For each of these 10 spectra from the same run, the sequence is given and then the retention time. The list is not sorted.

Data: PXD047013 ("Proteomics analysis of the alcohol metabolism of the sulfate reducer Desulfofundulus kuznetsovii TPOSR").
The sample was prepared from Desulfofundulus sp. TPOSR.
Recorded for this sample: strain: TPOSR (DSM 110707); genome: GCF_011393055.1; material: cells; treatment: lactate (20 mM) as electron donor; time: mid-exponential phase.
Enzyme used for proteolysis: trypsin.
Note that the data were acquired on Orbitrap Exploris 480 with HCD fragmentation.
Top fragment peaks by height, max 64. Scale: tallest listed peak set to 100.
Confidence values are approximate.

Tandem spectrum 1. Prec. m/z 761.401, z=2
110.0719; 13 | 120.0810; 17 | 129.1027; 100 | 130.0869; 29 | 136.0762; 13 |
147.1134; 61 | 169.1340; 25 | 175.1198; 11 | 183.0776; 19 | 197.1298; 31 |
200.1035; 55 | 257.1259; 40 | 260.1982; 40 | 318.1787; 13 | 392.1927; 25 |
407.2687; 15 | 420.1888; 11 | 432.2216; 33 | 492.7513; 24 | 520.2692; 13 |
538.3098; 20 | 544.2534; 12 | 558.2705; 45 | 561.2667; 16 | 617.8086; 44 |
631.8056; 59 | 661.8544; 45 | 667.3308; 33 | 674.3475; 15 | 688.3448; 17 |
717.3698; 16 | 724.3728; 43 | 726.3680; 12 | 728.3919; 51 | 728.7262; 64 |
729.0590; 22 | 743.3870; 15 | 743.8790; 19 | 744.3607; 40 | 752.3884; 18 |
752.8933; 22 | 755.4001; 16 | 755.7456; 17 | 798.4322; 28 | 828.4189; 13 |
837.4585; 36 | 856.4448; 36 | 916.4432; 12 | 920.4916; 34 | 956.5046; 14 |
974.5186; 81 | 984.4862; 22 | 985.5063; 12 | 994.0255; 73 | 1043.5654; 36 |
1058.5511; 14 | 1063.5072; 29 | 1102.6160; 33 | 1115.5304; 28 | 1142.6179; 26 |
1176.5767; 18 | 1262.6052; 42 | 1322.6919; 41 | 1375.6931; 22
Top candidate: AQGYKHLGEMFIK, confident
Peak identities:
147.1134 → y1
260.1982 → y2
407.2687 → y3
538.3098 → y4
724.3728 → y6
837.4585 → y7
974.5186 → y8
1102.6160 → y9
1322.6919 → y11
661.8544 → y11(2+)
200.1035 → b2
257.1259 → b3
420.1888 → b4
798.4322 → b7
984.4862 → b9
492.7513 → b9(2+)
1115.5304 → b10
558.2705 → b10(2+)
1262.6052 → b11
631.8056 → b11(2+)
1375.6931 → b12
688.3448 → b12(2+)
129.1027 → y1-H2O
130.0869 → y1-NH3
956.5046 → y8-H2O
717.3698 → y12-NH3(2+)
183.0776 → b2-NH3
667.3308 → b6-H2O
392.1927 → a4
752.3884 → p-H2O(2+)
752.8933 → p-NH3(2+)
110.0719 → immonium H
120.0810 → immonium F
136.0762 → immonium Y
RT: 22.3 min

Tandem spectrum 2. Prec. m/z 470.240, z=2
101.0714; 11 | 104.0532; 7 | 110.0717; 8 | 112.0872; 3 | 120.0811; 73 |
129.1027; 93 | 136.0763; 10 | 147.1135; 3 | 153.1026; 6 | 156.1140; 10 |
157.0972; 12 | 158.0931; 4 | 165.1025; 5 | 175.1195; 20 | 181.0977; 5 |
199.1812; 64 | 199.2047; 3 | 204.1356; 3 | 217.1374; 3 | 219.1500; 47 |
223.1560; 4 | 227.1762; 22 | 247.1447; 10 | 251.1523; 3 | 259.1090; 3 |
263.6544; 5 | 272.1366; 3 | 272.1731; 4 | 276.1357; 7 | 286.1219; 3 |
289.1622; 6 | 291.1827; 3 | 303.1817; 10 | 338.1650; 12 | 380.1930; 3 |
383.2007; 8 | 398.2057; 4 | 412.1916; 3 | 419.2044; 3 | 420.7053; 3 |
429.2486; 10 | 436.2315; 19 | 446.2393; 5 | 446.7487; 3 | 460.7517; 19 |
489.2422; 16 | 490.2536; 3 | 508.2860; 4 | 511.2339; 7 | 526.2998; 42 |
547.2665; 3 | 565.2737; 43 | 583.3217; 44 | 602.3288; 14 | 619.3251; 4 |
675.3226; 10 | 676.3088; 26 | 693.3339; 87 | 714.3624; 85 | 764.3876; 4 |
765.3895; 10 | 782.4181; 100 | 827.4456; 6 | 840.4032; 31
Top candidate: VFQEFNR, confident
Peak identities:
175.1195 → y1
289.1622 → y2
436.2315 → y3
565.2737 → y4
693.3339 → y5
840.4032 → y6
420.7053 → y6(2+)
247.1447 → b2
158.0931 → y1-NH3
272.1366 → y2-NH3
419.2044 → y3-NH3
547.2665 → y4-H2O
675.3226 → y5-H2O
676.3088 → y5-NH3
338.1650 → y5-H2O(2+)
412.1916 → y6-NH3(2+)
219.1500 → a2
101.0714 → immonium Q
112.0872 → immonium R-NH3
120.0811 → immonium F
RT: 18.6 min

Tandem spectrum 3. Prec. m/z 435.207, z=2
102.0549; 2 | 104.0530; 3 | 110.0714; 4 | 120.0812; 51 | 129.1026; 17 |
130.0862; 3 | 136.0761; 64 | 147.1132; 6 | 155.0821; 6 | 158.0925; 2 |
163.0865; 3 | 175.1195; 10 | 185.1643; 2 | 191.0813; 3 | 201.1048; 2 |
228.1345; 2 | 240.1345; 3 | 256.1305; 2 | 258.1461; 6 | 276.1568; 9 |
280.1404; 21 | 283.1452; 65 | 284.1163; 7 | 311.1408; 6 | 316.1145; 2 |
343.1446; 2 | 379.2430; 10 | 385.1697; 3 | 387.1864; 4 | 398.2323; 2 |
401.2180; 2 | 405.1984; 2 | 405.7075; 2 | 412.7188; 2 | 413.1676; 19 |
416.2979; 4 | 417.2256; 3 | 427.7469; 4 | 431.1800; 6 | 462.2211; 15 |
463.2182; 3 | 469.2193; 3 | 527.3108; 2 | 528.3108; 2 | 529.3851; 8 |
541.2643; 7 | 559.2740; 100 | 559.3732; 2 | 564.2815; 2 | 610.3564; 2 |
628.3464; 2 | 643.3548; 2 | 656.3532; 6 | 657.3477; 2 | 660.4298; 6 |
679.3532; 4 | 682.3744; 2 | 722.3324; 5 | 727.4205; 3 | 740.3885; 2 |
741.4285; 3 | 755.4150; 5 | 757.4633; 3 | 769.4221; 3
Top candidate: FYPGEEK, confident
Peak identities:
147.1132 → y1
276.1568 → y2
405.1984 → y3
462.2211 → y4
559.2740 → y5
280.1404 → y5(2+)
722.3324 → y6
311.1408 → b2
129.1026 → y1-H2O
130.0862 → y1-NH3
258.1461 → y2-H2O
387.1864 → y3-H2O
541.2643 → y5-H2O
283.1452 → a2
155.0821 → internal PG
316.1145 → internal GEE
413.1676 → internal PGEE
102.0549 → immonium E
120.0812 → immonium F
136.0761 → immonium Y
RT: 13.2 min

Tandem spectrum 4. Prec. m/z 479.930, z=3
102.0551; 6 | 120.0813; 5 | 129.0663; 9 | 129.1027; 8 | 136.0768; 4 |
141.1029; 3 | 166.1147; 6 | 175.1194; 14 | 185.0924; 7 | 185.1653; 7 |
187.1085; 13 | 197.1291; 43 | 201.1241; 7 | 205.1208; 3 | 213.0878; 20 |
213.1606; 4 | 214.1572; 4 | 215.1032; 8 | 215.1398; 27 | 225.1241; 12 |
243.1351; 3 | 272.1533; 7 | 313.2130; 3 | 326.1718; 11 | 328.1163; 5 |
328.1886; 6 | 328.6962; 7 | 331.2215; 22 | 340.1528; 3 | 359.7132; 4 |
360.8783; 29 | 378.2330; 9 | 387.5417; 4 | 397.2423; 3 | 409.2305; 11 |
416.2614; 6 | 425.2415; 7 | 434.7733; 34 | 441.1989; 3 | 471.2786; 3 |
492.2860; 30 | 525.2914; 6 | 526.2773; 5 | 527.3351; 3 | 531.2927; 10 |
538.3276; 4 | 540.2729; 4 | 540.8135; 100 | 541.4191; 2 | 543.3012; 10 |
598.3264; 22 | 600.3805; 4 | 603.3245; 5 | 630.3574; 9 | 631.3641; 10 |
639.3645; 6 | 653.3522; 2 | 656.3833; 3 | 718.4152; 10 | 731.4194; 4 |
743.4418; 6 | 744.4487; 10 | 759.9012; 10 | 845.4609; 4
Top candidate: EIDPDLVIPDRR, confident
Peak identities:
175.1194 → y1
331.2215 → y2
166.1147 → y2(2+)
543.3012 → y4
272.1533 → y4(2+)
656.3833 → y5
328.6962 → y5(2+)
378.2330 → y6(2+)
434.7733 → y7(2+)
492.2860 → y8(2+)
540.8135 → y9(2+)
360.8783 → y9(3+)
598.3264 → y10(2+)
243.1351 → b2
313.2130 → y2-H2O
525.2914 → y4-H2O
526.2773 → y4-NH3
639.3645 → y5-NH3
225.1241 → b2-H2O
340.1528 → b3-H2O
102.0551 → a1
215.1398 → a2
185.0924 → internal DP-CO
185.1653 → internal LV-CO
213.0878 → internal DP
213.1606 → internal LV
326.1718 → internal IDP
328.1163 → internal DPD
328.1886 → internal DLV
425.2415 → internal PDLV
441.1989 → internal IDPD
538.3276 → internal PDLVI
RT: 25.5 min

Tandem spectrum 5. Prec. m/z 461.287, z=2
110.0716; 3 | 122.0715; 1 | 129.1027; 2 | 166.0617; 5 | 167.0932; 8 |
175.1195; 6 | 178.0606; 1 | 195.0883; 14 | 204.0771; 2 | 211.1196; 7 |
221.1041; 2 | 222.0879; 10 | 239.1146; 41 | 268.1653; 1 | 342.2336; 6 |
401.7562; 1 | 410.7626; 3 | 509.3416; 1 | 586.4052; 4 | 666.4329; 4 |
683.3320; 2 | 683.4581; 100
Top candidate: THPGLLKR, confident
Peak identities:
175.1195 → y1
586.4052 → y5
683.4581 → y6
342.2336 → y6(2+)
410.7626 → y7(2+)
239.1146 → b2
666.4329 → y6-NH3
221.1041 → b2-H2O
211.1196 → a2
268.1653 → internal PGL
110.0716 → immonium H
RT: 8.5 min

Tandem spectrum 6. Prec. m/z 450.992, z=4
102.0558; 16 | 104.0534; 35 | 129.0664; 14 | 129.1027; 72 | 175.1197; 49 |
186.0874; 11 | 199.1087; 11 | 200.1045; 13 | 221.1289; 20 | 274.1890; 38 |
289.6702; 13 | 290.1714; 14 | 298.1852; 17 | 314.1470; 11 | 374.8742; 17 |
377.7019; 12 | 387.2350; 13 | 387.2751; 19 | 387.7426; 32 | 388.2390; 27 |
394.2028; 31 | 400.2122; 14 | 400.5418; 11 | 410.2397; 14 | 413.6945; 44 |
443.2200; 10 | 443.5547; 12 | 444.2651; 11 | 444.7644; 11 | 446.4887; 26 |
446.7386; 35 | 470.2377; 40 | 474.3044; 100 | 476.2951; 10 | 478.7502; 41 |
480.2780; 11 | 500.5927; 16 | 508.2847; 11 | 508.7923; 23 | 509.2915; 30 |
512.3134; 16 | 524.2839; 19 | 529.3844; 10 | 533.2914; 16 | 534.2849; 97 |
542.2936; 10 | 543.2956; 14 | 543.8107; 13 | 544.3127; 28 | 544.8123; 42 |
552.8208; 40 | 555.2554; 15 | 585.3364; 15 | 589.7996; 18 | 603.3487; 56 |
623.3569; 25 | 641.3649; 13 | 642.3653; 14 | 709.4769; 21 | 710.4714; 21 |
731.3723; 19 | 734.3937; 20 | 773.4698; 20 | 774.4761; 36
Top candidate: GERPDRDLKMESLVR, confident
Peak identities:
175.1197 → y1
274.1890 → y2
387.2751 → y3
474.3044 → y4
603.3487 → y5
734.3937 → y6
555.2554 → b5
413.6945 → b7(2+)
470.2377 → b8(2+)
534.2849 → b9(2+)
443.2200 → b11(3+)
585.3364 → y5-H2O
446.4887 → p-H2O(4+)
446.7386 → p-NH3(4+)
102.0558 → immonium E
104.0534 → immonium M
443.5547 → b11(3+) isotope
RT: 17.3 min

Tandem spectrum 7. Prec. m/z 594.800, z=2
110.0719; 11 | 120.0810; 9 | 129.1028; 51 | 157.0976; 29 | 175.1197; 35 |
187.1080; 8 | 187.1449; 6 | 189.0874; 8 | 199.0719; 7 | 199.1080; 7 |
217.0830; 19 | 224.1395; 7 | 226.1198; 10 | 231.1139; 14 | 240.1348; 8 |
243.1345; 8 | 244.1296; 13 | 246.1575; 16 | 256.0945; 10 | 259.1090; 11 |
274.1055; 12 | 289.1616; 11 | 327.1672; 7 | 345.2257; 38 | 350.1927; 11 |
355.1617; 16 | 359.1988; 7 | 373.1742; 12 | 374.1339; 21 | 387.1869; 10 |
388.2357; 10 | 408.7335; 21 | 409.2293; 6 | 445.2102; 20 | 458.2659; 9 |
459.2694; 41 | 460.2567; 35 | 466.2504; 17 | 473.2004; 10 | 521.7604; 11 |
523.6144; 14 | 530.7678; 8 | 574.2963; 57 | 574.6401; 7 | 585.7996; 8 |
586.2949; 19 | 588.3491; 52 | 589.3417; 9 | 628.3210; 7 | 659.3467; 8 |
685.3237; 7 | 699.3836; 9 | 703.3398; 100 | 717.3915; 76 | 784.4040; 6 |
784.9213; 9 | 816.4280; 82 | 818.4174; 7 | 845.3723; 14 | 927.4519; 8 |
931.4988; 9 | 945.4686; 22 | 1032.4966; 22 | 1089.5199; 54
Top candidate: VGSELEDAVNR, confident
Peak identities:
175.1197 → y1
289.1616 → y2
388.2357 → y3
459.2694 → y4
574.2963 → y5
703.3398 → y6
816.4280 → y7
945.4686 → y8
1032.4966 → y9
1089.5199 → y10
157.0976 → b2
244.1296 → b3
373.1742 → b4
685.3237 → y6-H2O
927.4519 → y8-H2O
226.1198 → b3-H2O
355.1617 → b4-H2O
129.1028 → a2
585.7996 → p-H2O(2+)
189.0874 → internal SE-CO
199.0719 → internal SE-H2O
217.0830 → internal SE
243.1345 → internal EL
256.0945 → internal GSE-H2O
274.1055 → internal GSE
387.1869 → internal GSEL
RT: 18.5 min

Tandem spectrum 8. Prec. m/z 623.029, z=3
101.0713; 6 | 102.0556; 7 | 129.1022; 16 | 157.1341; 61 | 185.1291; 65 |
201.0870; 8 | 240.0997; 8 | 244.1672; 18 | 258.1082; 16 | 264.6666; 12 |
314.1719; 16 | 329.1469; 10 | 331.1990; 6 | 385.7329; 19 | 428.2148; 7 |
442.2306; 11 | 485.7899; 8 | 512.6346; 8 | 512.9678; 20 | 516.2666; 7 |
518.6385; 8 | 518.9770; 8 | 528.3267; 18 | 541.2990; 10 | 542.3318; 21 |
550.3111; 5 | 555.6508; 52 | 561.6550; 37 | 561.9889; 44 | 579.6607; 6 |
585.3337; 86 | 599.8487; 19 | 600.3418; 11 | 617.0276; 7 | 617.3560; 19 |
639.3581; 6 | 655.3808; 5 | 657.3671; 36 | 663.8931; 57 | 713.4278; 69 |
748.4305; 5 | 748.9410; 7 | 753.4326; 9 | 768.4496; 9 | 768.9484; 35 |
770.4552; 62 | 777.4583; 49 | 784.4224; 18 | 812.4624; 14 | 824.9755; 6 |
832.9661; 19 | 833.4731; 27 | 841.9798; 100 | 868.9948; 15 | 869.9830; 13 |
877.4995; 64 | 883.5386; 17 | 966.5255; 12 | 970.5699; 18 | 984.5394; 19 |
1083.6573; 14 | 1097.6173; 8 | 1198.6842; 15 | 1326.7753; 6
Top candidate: LAEQVKDLSIIERQPK, confident
Peak identities:
244.1672 → y2
528.3267 → y4
264.6666 → y4(2+)
657.3671 → y5
770.4552 → y6
385.7329 → y6(2+)
883.5386 → y7
970.5699 → y8
485.7899 → y8(2+)
1083.6573 → y9
542.3318 → y9(2+)
1198.6842 → y10
599.8487 → y10(2+)
1326.7753 → y11
663.8931 → y11(2+)
713.4278 → y12(2+)
777.4583 → y13(2+)
518.6385 → y13(3+)
841.9798 → y14(2+)
561.6550 → y14(3+)
877.4995 → y15(2+)
585.3337 → y15(3+)
185.1291 → b2
314.1719 → b3
442.2306 → b4
541.2990 → b5
784.4224 → b7
984.5394 → b9
1097.6173 → b10
748.4305 → b13(2+)
812.4624 → b14(2+)
129.1022 → y1-H2O
639.3581 → y5-H2O
753.4326 → y6-NH3
655.3808 → y11-NH3(2+)
768.4496 → y13-H2O(2+)
768.9484 → y13-NH3(2+)
832.9661 → y14-H2O(2+)
833.4731 → y14-NH3(2+)
966.5255 → b9-H2O
157.1341 → a2
617.0276 → p-H2O(3+)
617.3560 → p-NH3(3+)
201.0870 → internal AE
240.0997 → internal EQ-H2O
258.1082 → internal EQ
329.1469 → internal AEQ
428.2148 → internal AEQV
101.0713 → immonium Q
102.0556 → immonium E
518.9770 → y13(3+) isotope
561.9889 → y14(3+) isotope
RT: 22.8 min

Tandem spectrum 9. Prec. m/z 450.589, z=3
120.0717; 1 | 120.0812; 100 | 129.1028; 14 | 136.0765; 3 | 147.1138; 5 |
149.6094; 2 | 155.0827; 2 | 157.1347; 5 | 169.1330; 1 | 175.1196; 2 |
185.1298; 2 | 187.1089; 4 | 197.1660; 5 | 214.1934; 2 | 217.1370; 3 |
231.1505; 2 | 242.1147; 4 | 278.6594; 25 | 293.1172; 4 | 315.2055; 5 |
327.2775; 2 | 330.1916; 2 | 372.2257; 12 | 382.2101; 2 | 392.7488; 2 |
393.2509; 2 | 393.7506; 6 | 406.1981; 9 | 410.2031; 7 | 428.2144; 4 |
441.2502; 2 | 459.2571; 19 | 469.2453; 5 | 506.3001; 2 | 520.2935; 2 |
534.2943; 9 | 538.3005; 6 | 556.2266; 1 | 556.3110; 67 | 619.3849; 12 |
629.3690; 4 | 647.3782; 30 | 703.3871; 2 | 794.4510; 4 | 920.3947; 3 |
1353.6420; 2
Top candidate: KIYELFPSGPAK, confident
Peak identities:
147.1138 → y1
315.2055 → y3
372.2257 → y4
459.2571 → y5
556.3110 → y6
278.6594 → y6(2+)
703.3871 → y7
534.2943 → b4
647.3782 → b5
794.4510 → b6
129.1028 → y1-H2O
441.2502 → y5-H2O
538.3005 → y6-H2O
629.3690 → b5-H2O
214.1934 → a2
506.3001 → a4
619.3849 → a5
155.0827 → internal GP
242.1147 → internal PSG
293.1172 → internal YE
406.1981 → internal IYE
410.2031 → internal PSGPA
120.0812 → immonium F
136.0765 → immonium Y
RT: 24.7 min

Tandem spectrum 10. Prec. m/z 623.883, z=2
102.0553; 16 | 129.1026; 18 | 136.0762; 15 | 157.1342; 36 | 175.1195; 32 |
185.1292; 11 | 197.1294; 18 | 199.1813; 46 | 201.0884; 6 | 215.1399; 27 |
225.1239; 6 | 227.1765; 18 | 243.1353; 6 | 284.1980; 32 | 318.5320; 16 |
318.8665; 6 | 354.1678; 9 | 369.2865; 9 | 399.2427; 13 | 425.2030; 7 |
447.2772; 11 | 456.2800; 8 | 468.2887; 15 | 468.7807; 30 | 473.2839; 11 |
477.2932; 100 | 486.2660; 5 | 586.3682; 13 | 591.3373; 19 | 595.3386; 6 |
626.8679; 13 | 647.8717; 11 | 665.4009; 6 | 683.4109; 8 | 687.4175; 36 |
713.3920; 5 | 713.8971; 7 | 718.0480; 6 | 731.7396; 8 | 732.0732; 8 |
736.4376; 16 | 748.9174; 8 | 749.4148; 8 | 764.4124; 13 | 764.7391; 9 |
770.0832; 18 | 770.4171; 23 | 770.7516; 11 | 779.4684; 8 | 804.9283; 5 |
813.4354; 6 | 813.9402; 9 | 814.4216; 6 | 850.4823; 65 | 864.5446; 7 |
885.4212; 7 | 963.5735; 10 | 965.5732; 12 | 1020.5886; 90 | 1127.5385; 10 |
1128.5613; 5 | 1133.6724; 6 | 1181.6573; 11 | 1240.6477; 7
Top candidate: LLGLYTIQVAR, confident
Peak identities:
175.1195 → y1
473.2839 → y4
586.3682 → y5
687.4175 → y6
850.4823 → y7
963.5735 → y8
1020.5886 → y9
1133.6724 → y10
227.1765 → b2
284.1980 → b3
199.1813 → a2
136.0762 → immonium Y
RT: 34.4 min